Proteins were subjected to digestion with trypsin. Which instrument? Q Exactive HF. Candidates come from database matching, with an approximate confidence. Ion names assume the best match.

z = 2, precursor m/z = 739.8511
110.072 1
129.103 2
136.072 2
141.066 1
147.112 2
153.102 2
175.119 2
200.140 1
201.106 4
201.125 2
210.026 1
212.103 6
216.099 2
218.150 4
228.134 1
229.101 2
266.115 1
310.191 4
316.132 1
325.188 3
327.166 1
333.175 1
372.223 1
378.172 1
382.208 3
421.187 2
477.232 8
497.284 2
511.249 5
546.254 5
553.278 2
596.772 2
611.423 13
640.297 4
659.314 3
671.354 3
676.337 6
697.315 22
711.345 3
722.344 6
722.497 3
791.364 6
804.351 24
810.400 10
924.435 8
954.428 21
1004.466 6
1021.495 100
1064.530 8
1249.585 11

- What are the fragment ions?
  y1 +K	147.112
y2 +A	218.150
y3 +N(+0.98)	333.175
y5 +GS	477.232
y6 +Y	640.297
y7 +G	697.315
y8 +I	810.400
y9 +N	924.435
y10 +P	1021.495
y10 2+	511.249
y12 +PM	1249.585
y14 2+ +TA	711.345
b4	327.166
y1-H2O	129.103
y2-H2O	200.140
y2-NH3	201.125
y10-NH3	1004.466
b2-H2O	141.066
b3-H2O	212.103
internal PM-CO	201.106
internal NI	228.134
internal PM	229.101
internal PNI	325.188
internal PNIG	382.208
internal PMPNI	553.278

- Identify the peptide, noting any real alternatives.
  GTAPMPNIGYGSN(+0.98)AK
ID confidence: confident, 99%
Lower-ranked matches: none

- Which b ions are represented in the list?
  b4.